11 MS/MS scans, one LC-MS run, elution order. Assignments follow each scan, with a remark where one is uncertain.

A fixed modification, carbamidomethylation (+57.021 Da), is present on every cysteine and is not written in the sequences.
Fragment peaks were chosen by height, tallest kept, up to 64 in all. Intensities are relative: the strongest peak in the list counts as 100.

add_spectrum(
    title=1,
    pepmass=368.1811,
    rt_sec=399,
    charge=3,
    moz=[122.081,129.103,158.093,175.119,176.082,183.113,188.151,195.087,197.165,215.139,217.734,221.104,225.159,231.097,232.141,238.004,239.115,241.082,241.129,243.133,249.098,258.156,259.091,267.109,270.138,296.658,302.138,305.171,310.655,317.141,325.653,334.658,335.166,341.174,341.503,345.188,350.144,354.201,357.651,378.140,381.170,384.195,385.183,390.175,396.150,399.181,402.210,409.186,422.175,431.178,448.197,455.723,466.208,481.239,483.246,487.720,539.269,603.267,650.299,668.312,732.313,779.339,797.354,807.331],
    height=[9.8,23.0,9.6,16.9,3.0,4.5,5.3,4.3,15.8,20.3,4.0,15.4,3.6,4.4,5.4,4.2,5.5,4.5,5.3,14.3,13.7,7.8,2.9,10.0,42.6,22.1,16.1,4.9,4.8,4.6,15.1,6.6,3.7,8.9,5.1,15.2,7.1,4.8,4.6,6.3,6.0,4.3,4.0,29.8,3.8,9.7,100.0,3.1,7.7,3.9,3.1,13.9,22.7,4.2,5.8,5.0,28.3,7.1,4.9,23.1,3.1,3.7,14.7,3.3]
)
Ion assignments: 175.119 [y1 +R], 409.186 [y3 +SM(ox)], 466.208 [y4 +G], 603.267 [y5 +H], 302.138 [y5²⁺], 732.313 [y6 +E], 431.178 [y7²⁺ +E], 487.720 [y8²⁺ +I], 158.093 [y1-NH3], 258.156 [y2-CH4SO], 345.188 [y3-CH4SO], 402.210 [y4-CH4SO], 448.197 [y4-H2O], 539.269 [y5-CH4SO], 270.138 [y5-CH4SO²⁺], 668.312 [y6-CH4SO], 357.651 [y6-H2O²⁺], 797.354 [y7-CH4SO], 399.181 [y7-CH4SO²⁺], 422.175 [y7-H2O²⁺], 455.723 [y8-CH4SO²⁺], 225.159 [b2-NH3], 354.201 [b3-NH3], 483.246 [b4-NH3], 310.655 [b5-NH3²⁺]
Peptide call: KIEEHGSM(ox)R
Confidence: 99%
Other candidates: -
Precursor mass error: -2.0 ppm
Bond coverage: 7 of 8
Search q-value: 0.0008
Cleavage: one end was not made by the enzyme

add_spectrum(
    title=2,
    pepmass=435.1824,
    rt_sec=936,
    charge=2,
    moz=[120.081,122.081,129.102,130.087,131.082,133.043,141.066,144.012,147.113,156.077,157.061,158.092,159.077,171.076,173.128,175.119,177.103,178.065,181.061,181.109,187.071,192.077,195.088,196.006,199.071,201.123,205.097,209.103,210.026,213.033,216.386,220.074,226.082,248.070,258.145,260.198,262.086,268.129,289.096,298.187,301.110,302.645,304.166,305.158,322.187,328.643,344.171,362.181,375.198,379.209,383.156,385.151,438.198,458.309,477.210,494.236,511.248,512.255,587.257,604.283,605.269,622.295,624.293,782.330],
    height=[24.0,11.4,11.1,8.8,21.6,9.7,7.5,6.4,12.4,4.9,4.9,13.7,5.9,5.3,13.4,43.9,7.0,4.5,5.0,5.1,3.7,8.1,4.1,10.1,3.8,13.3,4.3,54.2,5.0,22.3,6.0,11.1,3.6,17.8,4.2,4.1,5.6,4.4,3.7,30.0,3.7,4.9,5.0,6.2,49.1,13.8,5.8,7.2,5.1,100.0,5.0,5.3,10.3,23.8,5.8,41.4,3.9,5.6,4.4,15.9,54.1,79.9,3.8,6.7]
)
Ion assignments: 175.119 [y1 +R], 322.187 [y2 +F], 379.209 [y3 +G], 494.236 [y4 +D], 622.295 [y5 +Q], 782.330 [y6 +C], 248.070 [b2 +SC], 158.092 [y1-NH3], 305.158 [y2-NH3], 362.181 [y3-NH3], 477.210 [y4-NH3], 604.283 [y5-H2O], 605.269 [y5-NH3], 302.645 [y5-H2O²⁺], 383.156 [y6-NH3²⁺], 220.074 [a2], 177.103 [internal GF-CO], 205.097 [internal GF], 289.096 [internal CQ], 120.081 [imm. F], 133.043 [imm. C(cam)]
Peptide call: SCQDGFR
Confidence: 99%
Other candidates: -
Precursor mass error: +0.6 ppm
Bond coverage: 6 of 6
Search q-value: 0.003
Cleavage: one end was not made by the enzyme

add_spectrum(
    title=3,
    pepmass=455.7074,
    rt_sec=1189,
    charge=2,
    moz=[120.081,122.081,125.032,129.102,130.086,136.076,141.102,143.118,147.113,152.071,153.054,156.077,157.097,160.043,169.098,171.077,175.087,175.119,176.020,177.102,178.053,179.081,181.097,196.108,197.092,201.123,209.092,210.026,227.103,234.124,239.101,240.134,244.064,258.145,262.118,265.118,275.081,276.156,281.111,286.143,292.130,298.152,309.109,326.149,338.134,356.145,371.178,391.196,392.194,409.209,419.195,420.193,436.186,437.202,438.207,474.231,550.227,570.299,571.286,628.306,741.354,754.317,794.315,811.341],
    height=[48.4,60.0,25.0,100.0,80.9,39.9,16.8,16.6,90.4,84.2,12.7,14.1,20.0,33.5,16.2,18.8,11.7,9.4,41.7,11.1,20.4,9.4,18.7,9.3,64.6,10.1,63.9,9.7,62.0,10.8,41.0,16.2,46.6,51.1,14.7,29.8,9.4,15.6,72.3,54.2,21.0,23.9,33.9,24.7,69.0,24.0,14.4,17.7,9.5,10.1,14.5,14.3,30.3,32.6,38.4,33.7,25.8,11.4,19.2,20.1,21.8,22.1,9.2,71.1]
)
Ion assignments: 147.113 [y1 +K], 276.156 [y2 +E], 436.186 [y3 +C], 550.227 [y4 +N], 754.317 [y6 +GF], 811.341 [y7 +G], 157.097 [b2 +VG], 130.086 [y1-NH3], 258.145 [y2-H2O], 794.315 [y7-NH3], 196.108 [b3-H2O], 129.102 [a2], 262.118 [internal GGF], 120.081 [imm. F]
Peptide call: VGGFNCEK
Confidence: 99%
Other candidates: -
Precursor mass error: -1.3 ppm
Bond coverage: 6 of 7
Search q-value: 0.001
Cleavage: one end was not made by the enzyme

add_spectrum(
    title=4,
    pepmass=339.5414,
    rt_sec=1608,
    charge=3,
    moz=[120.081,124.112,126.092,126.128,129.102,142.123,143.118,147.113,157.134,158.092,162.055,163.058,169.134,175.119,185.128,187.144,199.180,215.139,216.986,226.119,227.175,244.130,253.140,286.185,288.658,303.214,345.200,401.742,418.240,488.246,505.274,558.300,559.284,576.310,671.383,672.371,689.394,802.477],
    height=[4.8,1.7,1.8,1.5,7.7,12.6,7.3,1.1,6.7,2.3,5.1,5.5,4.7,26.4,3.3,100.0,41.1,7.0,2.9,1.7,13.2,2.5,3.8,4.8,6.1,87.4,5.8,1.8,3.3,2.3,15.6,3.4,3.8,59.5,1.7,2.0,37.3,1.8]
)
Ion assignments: 175.119 [y1 +R], 303.214 [y2 +K], 418.240 [y3 +D], 505.274 [y4 +S], 253.140 [y4²⁺], 576.310 [y5 +A], 288.658 [y5²⁺], 689.394 [y6 +L], 345.200 [y6²⁺], 802.477 [y7 +I], 401.742 [y7²⁺], 215.139 [b2 +TI], 158.092 [y1-NH3], 286.185 [y2-NH3], 488.246 [y4-NH3], 558.300 [y5-H2O], 559.284 [y5-NH3], 671.383 [y6-H2O], 672.371 [y6-NH3], 187.144 [a2], 157.134 [internal LA-CO], 185.128 [internal LA], 199.180 [internal II-CO], 227.175 [internal II], 244.130 [internal DK]
Peptide call: TIILASDKR
Confidence: 99%
Other candidates: -
Precursor mass error: -0.2 ppm
Bond coverage: 7 of 8
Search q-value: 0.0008
Cleavage: one end was not made by the enzyme

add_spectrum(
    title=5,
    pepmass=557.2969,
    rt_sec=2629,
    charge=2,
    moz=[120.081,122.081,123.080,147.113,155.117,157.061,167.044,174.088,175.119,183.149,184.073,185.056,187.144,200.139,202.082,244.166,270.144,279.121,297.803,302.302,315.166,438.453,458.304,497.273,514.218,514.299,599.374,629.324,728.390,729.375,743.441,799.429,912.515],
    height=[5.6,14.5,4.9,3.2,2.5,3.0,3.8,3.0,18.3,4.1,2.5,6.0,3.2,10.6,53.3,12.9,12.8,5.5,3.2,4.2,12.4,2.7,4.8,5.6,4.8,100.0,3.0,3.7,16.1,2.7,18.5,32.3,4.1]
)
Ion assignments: 175.119 [y1 +R], 514.299 [y4 +PIE], 629.324 [y5 +D], 728.390 [y6 +V], 799.429 [y7 +A], 912.515 [y8 +I], 202.082 [b2 +SN], 315.166 [b3 +I], 497.273 [y4-NH3], 184.073 [b2-H2O], 185.056 [b2-NH3], 174.088 [a2]
Peptide call: SNIAVDPIER
Confidence: 99%
Other candidates: -
Precursor mass error: -3.0 ppm
Bond coverage: 6 of 9
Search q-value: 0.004
Protein match: Pro-epidermal growth factor (Egf, P01132)
Position in protein: 168-177
Cleavage: one end was not made by the enzyme

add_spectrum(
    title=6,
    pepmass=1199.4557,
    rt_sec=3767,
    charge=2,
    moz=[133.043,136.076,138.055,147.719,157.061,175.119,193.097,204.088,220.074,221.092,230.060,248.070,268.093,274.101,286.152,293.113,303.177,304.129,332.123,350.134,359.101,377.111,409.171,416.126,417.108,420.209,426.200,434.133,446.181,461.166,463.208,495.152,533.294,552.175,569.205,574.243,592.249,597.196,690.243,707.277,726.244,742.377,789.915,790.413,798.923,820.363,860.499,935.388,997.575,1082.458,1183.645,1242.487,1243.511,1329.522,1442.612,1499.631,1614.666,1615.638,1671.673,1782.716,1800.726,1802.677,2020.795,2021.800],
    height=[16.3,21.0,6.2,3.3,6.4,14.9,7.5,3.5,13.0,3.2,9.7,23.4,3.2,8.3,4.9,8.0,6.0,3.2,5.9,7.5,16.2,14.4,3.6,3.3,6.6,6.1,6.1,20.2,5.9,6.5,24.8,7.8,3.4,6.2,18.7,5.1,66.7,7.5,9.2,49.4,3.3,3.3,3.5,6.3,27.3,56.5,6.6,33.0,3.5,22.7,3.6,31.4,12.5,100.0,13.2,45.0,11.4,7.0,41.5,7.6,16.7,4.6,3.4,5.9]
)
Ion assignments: 175.119 [y1 +R], 303.177 [y2 +Q], 463.208 [y3 +C], 592.249 [y4 +E], 707.277 [y5 +D], 820.363 [y6 +I], 935.388 [y7 +D], 1082.458 [y8 +F], 1242.487 [y9 +C], 1329.522 [y10 +S], 1442.612 [y11 +I], 1499.631 [y12 +G], 1614.666 [y13 +D], 1671.673 [y14 +G], 1800.726 [y15 +E], 2020.795 [y17 +GY], 248.070 [b2 +CS], 377.111 [b3 +E], 434.133 [b4 +G], 597.196 [b5 +Y], 726.244 [b6 +E], 286.152 [y2-NH3], 446.181 [y3-NH3], 574.243 [y4-H2O], 690.243 [y5-NH3], 1782.716 [y15-H2O], 230.060 [b2-H2O], 359.101 [b3-H2O], 416.126 [b4-H2O], 133.043 [a1], 220.074 [a2], 569.205 [a5], 193.097 [internal GY-CO], 221.092 [internal GY], 274.101 [internal SEG], 293.113 [internal YE], 332.123 [internal EGY-H2O], 350.134 [internal EGY], 136.076 [imm. Y], 2021.800 [y17 13C]
Peptide call: CSEGYEGDGISCFDIDECQR at M+1
Confidence: 99%
Other candidates: -
Bond coverage: 18 of 19
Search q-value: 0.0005
Protein match: Pro-epidermal growth factor (Egf, P01132)
Position in protein: 906-925

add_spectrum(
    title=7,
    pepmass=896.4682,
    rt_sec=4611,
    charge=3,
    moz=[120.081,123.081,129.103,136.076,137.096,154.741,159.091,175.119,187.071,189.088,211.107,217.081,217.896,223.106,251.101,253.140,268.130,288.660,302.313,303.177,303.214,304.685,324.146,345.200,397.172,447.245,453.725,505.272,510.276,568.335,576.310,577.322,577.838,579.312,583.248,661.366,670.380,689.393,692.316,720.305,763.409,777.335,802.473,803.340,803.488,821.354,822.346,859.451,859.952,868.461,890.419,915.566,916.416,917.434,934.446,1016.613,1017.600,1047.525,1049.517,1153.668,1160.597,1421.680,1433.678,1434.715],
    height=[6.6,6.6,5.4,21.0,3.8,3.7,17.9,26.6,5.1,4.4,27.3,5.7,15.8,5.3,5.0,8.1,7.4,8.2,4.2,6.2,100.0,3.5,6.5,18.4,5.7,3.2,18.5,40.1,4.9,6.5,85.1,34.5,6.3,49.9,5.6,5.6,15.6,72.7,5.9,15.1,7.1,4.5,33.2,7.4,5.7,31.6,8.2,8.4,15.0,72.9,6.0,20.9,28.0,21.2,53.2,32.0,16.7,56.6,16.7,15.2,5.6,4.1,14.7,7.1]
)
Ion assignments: 689.393 [y7], 345.200 [y7²⁺], 802.473 [y8 +L], 915.566 [y9 +I], 1016.613 [y10 +T], 1153.668 [y11 +H], 129.103 [y1-H2O], 568.335 [y11-H2O²⁺]
Peptide call: DM(ox)KPVETHN(deam)LHTLHTILSTGSPLK at M+1
Confidence: 55%
Other candidates: -

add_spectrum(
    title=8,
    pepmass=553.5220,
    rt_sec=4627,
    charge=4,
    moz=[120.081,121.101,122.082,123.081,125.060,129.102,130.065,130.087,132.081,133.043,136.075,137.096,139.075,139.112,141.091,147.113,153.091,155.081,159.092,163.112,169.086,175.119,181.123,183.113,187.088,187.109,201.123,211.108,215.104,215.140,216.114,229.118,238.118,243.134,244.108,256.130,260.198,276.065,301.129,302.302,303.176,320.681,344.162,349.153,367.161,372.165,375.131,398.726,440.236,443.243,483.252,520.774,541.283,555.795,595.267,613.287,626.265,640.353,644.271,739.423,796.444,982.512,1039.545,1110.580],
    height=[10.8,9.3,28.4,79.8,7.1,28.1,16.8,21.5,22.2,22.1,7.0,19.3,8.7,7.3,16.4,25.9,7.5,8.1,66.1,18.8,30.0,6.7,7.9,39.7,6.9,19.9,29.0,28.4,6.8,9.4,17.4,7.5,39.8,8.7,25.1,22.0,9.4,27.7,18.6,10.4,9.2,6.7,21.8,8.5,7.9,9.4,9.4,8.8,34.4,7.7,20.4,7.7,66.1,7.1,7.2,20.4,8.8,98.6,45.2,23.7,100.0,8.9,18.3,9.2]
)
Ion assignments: 175.119 [y1 +R], 303.176 [y3 +AG], 440.236 [y4 +H], 541.283 [y5 +T], 640.353 [y6 +V], 320.681 [y6²⁺], 739.423 [y7 +V], 796.444 [y8 +G], 398.726 [y8²⁺], 982.512 [y9 +W], 1039.545 [y10 +G], 1110.580 [y11 +A], 555.795 [y11²⁺], 229.118 [b2 +EV], 613.287 [b6], 483.252 [y9-NH3²⁺], 211.108 [b2-H2O], 595.267 [b6-H2O], 201.123 [a2], 155.081 [internal PG], 187.109 [internal DV-CO], 215.104 [internal DV], 215.140 [internal TL], 216.114 [internal GW-CO], 238.118 [internal PGT-H2O], 244.108 [internal GW], 256.130 [internal PGT], 276.065 [internal CD], 301.129 [internal GWG], 372.165 [internal AGWG], 375.131 [internal CDV], 644.271 [internal PGTLCD], 133.043 [imm. C(cam)], 159.092 [imm. W]
Peptide call: EVEPGTLCDVAGWGVVTHAGR at M+1
Confidence: 99%
Other candidates: -
Bond coverage: 12 of 20
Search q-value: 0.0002
Protein match: Complement factor D (Cfd, P03953)
Position in protein: 142-162

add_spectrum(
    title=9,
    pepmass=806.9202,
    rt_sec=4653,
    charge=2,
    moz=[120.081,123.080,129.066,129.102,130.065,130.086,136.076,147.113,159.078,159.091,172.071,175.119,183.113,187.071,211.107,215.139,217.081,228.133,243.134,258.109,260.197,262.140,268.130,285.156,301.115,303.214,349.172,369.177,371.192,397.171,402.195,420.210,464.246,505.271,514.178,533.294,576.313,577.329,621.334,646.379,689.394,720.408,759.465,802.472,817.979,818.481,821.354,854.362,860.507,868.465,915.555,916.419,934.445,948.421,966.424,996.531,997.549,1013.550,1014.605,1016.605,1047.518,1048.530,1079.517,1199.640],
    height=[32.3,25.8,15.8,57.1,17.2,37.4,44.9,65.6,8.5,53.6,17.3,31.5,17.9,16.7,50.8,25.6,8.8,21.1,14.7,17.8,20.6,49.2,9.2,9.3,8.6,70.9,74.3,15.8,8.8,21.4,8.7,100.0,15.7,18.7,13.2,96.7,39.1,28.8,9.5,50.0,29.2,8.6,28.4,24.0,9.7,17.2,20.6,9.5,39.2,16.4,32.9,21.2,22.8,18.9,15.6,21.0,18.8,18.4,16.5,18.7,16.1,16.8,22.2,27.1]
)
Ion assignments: 147.113 [y1 +K], 262.140 [y2 +D], 349.172 [y3 +S], 420.210 [y4 +A], 533.294 [y5 +L], 646.379 [y6 +I], 759.465 [y7 +I], 860.507 [y8 +T], 1013.550 [y9 +H(ox)], 1199.640 [y10 +W], 228.133 [b2 +IN], 285.156 [b3 +G], 129.102 [y1-H2O], 130.086 [y1-NH3], 402.195 [y4-H2O], 996.531 [y9-NH3], 211.107 [b2-NH3], 268.130 [b3-NH3], 397.171 [b4-NH3], 159.078 [internal AS], 172.071 [internal NG], 187.071 [internal GE], 215.139 [internal TI], 301.115 [internal NGE], 159.091 [imm. W]
Peptide call: INGEWH(ox)TIILASDK
Confidence: 60%
Other candidates: INGEW(ox)HTIILASDK (15%)

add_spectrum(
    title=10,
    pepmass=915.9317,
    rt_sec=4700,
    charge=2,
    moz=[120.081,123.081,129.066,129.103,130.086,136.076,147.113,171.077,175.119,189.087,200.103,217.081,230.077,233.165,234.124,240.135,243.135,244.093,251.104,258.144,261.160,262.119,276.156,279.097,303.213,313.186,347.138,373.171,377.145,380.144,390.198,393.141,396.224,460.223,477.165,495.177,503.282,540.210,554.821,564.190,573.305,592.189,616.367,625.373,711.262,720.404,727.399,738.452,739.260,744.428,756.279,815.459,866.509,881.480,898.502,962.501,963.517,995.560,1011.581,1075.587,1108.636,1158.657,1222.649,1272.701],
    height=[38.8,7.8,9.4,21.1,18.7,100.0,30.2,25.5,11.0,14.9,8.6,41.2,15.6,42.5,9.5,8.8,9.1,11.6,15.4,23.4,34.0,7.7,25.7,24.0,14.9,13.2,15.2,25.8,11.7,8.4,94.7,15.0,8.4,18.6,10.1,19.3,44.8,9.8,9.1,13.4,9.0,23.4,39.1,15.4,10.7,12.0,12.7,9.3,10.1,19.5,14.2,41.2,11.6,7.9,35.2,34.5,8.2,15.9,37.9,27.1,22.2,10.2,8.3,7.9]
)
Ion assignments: 147.113 [y1 +K], 276.156 [y2 +E], 390.198 [y3 +N], 503.282 [y4 +I], 616.367 [y5 +L], 744.428 [y6 +Q], 815.459 [y7 +A], 962.501 [y8 +M(ox)], 1075.587 [y9 +L], 1222.649 [y10 +F], 217.081 [b2 +TD], 380.144 [b3 +Y], 495.177 [b4 +D], 756.279 [b6 +NF], 129.103 [y1-H2O], 130.086 [y1-NH3], 258.144 [y2-H2O], 373.171 [y3-NH3], 727.399 [y6-NH3], 898.502 [y8-CH4SO], 1011.581 [y9-CH4SO], 1158.657 [y10-CH4SO], 1272.701 [y11-CH4SO], 477.165 [b4-H2O], 592.189 [b5-NH3], 739.260 [b6-NH3], 189.087 [a2], 200.103 [internal AQ], 230.077 [internal DN], 233.165 [internal FL-CO], 234.124 [internal NF-CO], 244.093 [internal NE], 251.104 [internal DY-CO], 261.160 [internal FL], 262.119 [internal NF], 279.097 [internal DY], 313.186 [internal AQL], 347.138 [internal M(ox)AQ], 377.145 [internal DNF], 393.141 [internal YDN], 460.223 [internal LM(ox)AQ], 540.210 [internal YDNF], 120.081 [imm. F], 136.076 [imm. Y]
Peptide call: TDYDNFLM(ox)AQLINEK
Confidence: 75%
Other candidates: -

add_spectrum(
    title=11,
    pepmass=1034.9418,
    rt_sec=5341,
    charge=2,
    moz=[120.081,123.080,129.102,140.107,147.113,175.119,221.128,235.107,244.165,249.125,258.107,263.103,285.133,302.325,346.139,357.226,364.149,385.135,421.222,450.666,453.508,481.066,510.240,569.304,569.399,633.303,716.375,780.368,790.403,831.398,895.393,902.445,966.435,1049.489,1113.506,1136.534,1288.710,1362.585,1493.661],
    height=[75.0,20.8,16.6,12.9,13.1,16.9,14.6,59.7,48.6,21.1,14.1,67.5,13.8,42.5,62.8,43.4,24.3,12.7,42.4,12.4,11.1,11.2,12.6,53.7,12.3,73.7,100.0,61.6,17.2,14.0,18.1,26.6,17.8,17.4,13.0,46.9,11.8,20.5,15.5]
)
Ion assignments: 175.119 [y1 +R], 421.222 [y3 +M(ox)V], 633.303 [y5 +PD], 780.368 [y6 +F], 895.393 [y7 +D], 966.435 [y8 +A], 1113.506 [y9 +F], 263.103 [b2 +DF], 364.149 [b3 +T], 357.226 [y3-CH4SO], 569.304 [y5-CH4SO], 716.375 [y6-CH4SO], 831.398 [y7-CH4SO], 1136.534 [y10-CH4SO], 1493.661 [y13-CH4SO], 346.139 [b3-H2O], 235.107 [a2], 221.128 [internal FT-CO], 249.125 [internal FT], 120.081 [imm. F]
Peptide call: DFTFNQDSFADFPDM(ox)VR at M+1
Confidence: 95%
Other candidates: -
Bond coverage: 9 of 16
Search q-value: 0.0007
Protein match: Lysosomal alpha-glucosidase (Gaa, P70699)
Position in protein: 413-429

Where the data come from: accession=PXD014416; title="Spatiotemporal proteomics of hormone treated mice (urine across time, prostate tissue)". The sample was sourced from Mus musculus. Sample details: material: urine; treatment: untreated (before hormone pellet); time: 0 weeks. Protein cleavage by trypsin. Fragment spectra were generated by HCD and measured on Q Exactive.